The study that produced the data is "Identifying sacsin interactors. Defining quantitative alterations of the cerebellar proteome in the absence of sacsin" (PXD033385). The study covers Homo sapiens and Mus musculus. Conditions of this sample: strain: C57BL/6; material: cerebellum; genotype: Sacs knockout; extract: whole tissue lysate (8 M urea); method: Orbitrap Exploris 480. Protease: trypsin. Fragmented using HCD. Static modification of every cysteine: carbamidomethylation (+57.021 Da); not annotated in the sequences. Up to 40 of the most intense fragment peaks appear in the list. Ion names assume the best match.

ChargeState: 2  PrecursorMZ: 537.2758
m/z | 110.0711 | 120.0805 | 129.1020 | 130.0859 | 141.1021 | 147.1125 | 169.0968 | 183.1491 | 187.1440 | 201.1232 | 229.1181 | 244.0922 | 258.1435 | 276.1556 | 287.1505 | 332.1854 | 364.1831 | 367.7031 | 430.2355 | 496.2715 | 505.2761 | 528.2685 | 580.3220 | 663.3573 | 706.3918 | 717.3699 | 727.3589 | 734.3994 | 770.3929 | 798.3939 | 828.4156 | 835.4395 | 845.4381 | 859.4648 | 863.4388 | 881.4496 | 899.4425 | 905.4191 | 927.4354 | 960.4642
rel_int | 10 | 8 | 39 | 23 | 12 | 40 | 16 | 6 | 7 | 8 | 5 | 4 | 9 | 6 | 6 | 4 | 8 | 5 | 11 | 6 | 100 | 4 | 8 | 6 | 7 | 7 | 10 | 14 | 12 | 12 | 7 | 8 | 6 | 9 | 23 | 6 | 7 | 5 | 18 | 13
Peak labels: 147.1125 y1, 276.1556 y2, 717.3699 y7, 244.0922 b2, 727.3589 b7, 798.3939 b8, 927.4354 b9, 129.1020 y1-18, 130.0859 y1-17, 258.1435 y2-18, 899.4425 a9, 528.2685 precursor-18^2
Rank 1: (carb)-AEILGEAAEK
Chance of being right: 80%
Other contenders: FRYLM(ox)AEK (15%)